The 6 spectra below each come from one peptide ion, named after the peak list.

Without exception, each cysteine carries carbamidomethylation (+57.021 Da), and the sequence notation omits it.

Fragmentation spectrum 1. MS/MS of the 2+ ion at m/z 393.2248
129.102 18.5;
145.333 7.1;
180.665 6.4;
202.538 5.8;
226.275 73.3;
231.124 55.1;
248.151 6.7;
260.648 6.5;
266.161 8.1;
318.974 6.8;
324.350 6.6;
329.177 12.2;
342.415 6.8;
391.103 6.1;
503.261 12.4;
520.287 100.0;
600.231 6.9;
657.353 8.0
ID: KHMGGKK, probability 85% / none of these, probability 15%
Molecular formula: C33H60N12O8S
Precursor error: -3.5 ppm
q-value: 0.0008
Observed mass: 784.435 Da
Stretches of unproven order: M3-K7
Identified fragments: 520.287 y5, 260.648 y5 2+, 657.353 y6 +H, 329.177 y6 2+, 266.161 b2 +KH, 129.102 y1-H2O, 503.261 y5-NH3, 248.151 b2-H2O

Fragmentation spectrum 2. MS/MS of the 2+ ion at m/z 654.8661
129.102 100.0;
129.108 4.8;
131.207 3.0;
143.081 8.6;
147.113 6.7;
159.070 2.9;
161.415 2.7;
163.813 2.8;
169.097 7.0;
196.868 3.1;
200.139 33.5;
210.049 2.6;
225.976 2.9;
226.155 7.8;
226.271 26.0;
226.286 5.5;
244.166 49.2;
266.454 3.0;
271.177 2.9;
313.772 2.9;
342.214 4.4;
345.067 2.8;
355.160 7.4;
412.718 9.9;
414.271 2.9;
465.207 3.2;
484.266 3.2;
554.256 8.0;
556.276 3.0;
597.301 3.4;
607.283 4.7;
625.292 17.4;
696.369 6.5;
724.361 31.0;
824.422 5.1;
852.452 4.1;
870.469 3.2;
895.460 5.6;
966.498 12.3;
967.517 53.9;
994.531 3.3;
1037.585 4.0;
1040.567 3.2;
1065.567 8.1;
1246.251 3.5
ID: AAAKPAADGAAAVPK, probability 99%
Molecular formula: C57H97N17O18
Precursor error: -1.6 ppm
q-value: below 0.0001
Observed mass: 1307.718 Da
Stretches of unproven order: A3-K4, A6-D8, G9-A10
Identified fragments: 147.113 y1 +K, 244.166 y2 +P, 414.271 y4 +AV, 870.469 y10, 967.517 y11 +P, 484.266 y11 2+, 143.081 b2 +AA, 342.214 b4 +AK, 696.369 b8, 824.422 b10 +GA, 412.718 b10 2+, 895.460 b11 +A, 966.498 b12 +A, 1065.567 b13 +V, 129.102 y1-H2O, 226.155 y2-H2O, 852.452 y10-H2O, 271.177 internal AAK, 355.160 internal PAAD

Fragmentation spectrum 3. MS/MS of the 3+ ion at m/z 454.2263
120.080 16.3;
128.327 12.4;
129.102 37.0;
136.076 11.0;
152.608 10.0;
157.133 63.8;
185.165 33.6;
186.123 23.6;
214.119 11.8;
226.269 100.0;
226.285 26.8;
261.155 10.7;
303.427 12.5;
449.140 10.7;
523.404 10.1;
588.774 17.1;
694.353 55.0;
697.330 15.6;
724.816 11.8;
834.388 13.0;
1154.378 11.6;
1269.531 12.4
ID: ALNVEHYSWNK, probability 90%
Molecular formula: C62H89N17O18
Precursor error: -0.1 ppm
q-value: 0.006
Observed mass: 1359.657 Da
Stretches of unproven order: A1-L2, N3-E5, Y7-W9, N10-K11
Identified fragments: 261.155 y2 +NK, 697.330 y5 +YSW, 834.388 y6 +H, 588.774 y9 2+ +NVE, 129.102 y1-H2O, 157.133 a2, 136.076 immonium Y

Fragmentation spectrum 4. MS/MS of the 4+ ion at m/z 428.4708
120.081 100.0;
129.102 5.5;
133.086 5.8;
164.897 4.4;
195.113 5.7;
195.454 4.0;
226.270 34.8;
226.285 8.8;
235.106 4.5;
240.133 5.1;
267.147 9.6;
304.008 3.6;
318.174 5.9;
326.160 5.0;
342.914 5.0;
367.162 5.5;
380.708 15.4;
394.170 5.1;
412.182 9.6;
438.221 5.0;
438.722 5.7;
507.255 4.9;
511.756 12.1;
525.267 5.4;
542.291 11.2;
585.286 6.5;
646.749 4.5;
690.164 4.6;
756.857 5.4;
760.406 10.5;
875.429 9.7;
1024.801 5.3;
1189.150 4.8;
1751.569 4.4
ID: KGDQLFFDWRPSSK, probability 90%
Molecular formula: C79H115N21O22
Precursor error: +0.9 ppm
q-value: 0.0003
Observed mass: 1709.854 Da
Stretches of unproven order: K1-L5, W9-K14
Identified fragments: 760.406 y6, 380.708 y6 2+, 875.429 y7 +D, 438.221 y7 2+, 511.756 y8 2+ +F, 585.286 y9 2+ +F, 542.291 b5, 129.102 y1-H2O, 412.182 b4-NH3, 525.267 b5-NH3, 120.081 immonium F

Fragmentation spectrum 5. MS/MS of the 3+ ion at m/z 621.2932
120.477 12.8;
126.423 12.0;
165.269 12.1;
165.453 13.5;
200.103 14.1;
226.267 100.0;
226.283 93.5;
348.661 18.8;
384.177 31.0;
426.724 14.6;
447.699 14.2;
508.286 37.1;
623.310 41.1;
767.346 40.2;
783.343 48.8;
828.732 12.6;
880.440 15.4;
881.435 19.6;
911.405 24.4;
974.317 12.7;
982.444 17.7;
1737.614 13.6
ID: VM[Oxidation]SHPQALAQCDGYLR, probability 90%
Molecular formula: C78H124N24O25S2
Precursor error: -1.8 ppm
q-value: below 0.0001
Observed mass: 1860.858 Da
Stretches of unproven order: V1-Q6, G13-R16
Identified fragments: 508.286 y4, 623.310 y5 +D, 783.343 y6 +C, 911.405 y7 +Q, 982.444 y8 +A, 348.661 b6 2+, 767.346 b7 +A, 384.177 b7 2+, 880.440 b8 +L, 447.699 y7-NH3 2+, 200.103 internal QA

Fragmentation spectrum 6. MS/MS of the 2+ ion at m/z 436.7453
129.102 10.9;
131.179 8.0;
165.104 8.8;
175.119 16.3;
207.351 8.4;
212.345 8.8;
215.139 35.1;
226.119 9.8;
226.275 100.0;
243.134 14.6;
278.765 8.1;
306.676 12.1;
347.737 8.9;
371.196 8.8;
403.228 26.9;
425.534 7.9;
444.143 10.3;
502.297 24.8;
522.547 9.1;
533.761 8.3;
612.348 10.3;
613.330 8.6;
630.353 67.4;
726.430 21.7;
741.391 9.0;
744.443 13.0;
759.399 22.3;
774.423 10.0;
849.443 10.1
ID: LEQVVER, probability 99%
Molecular formula: C37H65N11O13
Precursor error: -0.3 ppm
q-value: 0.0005
Observed mass: 871.476 Da
Stretches of unproven order: V5-E6
Identified fragments: 175.119 y1 +R, 403.228 y3 +VE, 502.297 y4 +V, 630.353 y5 +Q, 759.399 y6 +E, 243.134 b2 +LE, 371.196 b3 +Q, 612.348 y5-H2O, 613.330 y5-NH3, 306.676 y5-H2O 2+, 741.391 y6-H2O, 215.139 a2

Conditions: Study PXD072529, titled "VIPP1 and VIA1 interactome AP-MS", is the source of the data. Species listed for the study: Synechocystis sp. PCC 6803 and Chlamydomonas reinhardtii. Sample conditions: extract: co-immunoprecipitation eluate, in-gel trypsin digest. Enzyme: trypsin. Ion dissociation was performed by HCD.